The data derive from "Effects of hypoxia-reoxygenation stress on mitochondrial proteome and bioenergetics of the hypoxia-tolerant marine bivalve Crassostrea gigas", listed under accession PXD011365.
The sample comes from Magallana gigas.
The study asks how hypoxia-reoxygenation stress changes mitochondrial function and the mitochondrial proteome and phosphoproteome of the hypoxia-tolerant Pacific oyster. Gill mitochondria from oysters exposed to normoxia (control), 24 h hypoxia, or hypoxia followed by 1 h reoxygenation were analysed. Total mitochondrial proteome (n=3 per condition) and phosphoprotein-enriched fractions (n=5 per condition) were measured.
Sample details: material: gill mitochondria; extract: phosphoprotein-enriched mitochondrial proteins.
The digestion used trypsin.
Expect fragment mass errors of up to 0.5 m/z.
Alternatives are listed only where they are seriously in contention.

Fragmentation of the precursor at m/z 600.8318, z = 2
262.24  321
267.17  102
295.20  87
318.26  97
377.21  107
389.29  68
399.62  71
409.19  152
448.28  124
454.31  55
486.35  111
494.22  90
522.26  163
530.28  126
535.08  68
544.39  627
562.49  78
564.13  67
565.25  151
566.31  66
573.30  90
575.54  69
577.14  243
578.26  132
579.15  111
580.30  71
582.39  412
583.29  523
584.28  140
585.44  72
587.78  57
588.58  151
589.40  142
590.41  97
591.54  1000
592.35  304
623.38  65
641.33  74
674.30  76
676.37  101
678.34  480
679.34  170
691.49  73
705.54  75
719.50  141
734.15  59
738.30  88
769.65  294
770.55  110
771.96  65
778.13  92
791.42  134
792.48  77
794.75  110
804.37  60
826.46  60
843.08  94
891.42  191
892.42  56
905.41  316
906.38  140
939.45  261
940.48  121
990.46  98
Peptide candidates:
1. IPVSQSLVDSR: 0.99
Mods: none
Chemical formula: C51H89N15O18
Precursor mass error: -1.6 ppm
Matched intensity: 30%
Bond coverage: 8 of 10
Stretches of unproven order: L7-V8, S10-R11
Fragment ions: 262.24: y2; 295.20: y5²⁺; 377.21: y3; 544.39: y10²⁺; 591.54: parent-H2O²⁺; 676.37: y6; 804.37: y7; 891.42: y8; 892.42: y8+i; 939.45: b9; 940.48: b9+i; 990.46: y9